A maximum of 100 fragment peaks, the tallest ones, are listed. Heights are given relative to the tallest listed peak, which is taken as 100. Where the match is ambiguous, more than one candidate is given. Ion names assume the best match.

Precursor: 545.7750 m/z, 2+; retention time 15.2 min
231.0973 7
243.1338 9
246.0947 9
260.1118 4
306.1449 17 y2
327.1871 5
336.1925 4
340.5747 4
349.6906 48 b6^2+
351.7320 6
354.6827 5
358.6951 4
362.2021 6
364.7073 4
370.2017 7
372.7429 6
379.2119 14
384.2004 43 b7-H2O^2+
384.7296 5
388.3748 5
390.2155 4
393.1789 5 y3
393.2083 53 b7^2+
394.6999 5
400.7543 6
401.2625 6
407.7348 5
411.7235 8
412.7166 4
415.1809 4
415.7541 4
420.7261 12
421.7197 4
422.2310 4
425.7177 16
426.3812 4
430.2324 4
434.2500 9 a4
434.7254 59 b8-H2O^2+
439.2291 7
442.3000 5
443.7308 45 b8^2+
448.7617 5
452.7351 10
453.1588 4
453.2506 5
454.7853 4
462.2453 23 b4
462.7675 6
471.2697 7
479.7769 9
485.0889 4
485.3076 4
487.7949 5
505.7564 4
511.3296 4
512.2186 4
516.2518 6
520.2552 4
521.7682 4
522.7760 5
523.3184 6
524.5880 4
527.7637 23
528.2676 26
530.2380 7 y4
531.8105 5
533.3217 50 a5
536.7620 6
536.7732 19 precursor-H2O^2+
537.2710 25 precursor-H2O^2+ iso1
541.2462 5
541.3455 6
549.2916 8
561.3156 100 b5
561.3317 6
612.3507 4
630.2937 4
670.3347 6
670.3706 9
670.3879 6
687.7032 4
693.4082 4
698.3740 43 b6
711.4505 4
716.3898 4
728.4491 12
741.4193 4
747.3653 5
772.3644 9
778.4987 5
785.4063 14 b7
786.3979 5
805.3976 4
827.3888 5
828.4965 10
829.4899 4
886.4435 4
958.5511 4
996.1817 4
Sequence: RGTFVHSTW
Chance of being right: 98%
Calculated mass: 1089.5356 Da
Mass error: -0.1 ppm
Backbone bonds with an ion: 5 of 8
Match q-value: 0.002
Measured neutral mass: 1089.535 Da
Order not shown by the fragments: R1-F4

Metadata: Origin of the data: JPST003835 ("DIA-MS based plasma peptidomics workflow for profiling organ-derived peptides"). Organism of origin: Mus musculus. Sample conditions: material: plasma; extract: endogenous peptide extract. No protease step here; the peptides were measured undigested. Instrument of acquisition: timsTOF HT.